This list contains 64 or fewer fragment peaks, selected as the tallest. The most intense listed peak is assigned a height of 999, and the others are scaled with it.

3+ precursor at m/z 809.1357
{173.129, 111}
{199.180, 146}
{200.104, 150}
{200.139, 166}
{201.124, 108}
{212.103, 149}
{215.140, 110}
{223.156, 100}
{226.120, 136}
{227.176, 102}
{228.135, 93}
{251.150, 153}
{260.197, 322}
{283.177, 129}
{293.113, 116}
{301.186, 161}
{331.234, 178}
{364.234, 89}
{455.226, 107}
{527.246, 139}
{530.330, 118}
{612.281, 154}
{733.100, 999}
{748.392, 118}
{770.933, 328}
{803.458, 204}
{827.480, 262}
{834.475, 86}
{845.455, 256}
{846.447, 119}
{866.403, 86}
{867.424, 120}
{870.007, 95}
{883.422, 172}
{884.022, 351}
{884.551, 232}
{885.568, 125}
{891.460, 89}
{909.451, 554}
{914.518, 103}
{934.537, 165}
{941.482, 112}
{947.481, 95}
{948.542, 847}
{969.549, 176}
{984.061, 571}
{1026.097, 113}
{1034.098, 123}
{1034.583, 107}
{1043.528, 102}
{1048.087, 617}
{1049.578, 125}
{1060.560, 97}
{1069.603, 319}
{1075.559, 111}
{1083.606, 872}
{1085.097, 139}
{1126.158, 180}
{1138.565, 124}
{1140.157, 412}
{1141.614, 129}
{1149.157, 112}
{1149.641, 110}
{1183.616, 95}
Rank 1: LDGGVRFLVQLRADLLEAQALK
ID confidence: probable
Mods: none
Monoisotopic mass: 2424.3853 Da
Share of listed intensity explained: 47%
Bonds covered: 9 of 21
Protein match: Malonyl-CoA decarboxylase, mitochondrial (Mlycd, Q99J39)
Protein's organism: Mus musculus
Stretches of unproven order: L1-D2, G3-D14
Assigned peaks:
ion	m/z
a(2)	201.124
y(2)	260.197
y(3)	331.234
y(5)	530.330
y(20)^3	733.100
b(14)^2	770.933
parent-17^3	803.458
b(15)^2	827.480
b(16)^2	884.022
b(17)^2	948.542
b(18)^2	984.061
b(19)^2	1048.087
b(20)^2	1083.606
b(21)^2	1140.157

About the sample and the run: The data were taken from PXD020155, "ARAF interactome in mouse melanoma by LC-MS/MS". The sample analysed here came from Mus musculus. The proteins were cleaved with trypsin. Measured on Q Exactive HF-X (HCD).